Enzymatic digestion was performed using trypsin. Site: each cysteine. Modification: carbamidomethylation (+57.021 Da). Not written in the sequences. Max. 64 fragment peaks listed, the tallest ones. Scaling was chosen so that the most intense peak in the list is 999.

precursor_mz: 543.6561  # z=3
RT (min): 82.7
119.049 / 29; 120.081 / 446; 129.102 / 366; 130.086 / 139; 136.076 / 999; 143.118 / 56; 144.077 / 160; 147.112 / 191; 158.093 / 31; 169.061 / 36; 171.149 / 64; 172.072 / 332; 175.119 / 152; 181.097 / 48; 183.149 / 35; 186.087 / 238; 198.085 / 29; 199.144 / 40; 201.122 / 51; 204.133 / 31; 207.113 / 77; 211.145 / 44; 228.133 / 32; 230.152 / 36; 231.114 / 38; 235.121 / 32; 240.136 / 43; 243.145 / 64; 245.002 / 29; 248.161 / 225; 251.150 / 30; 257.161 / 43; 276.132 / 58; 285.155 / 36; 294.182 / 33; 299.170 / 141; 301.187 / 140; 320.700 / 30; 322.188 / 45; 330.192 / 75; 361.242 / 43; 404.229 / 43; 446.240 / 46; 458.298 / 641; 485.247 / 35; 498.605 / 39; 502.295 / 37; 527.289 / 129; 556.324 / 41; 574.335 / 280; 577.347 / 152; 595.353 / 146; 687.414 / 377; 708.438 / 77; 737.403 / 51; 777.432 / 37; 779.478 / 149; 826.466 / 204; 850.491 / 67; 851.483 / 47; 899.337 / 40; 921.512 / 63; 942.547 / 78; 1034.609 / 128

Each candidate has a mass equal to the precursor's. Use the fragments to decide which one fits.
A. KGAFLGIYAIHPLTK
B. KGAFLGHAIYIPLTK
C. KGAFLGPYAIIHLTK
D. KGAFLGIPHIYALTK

Candidate A, KGAFLGIYAIHPLTK. Matched b and y ions: 15 for A, 7 for B, 6 for C and 12 for D.

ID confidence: 99%
Annotation:
ion	m/z
b3-H2O++	120.081
y1-H2O+	129.102
y1-NH3+	130.086
immonium Y	136.076
y1+	147.112
int PL-CO	183.149
int PL	211.145
y2-H2O+	230.152
int HP	235.121
b3-NH3+	240.136
y2+	248.161
int IH	251.150
b3+	257.161
int GAF	276.132
int AIH	322.188
y3+	361.242
b4+	404.229
y4+	458.298
b6-H2O+	556.324
b6+	574.335
y5-H2O+	577.347
y5+	595.353
b7+	687.414
y6+	708.438
y7+	779.478
b8+	850.491
b9+	921.512
y8+	942.547
b10+	1034.609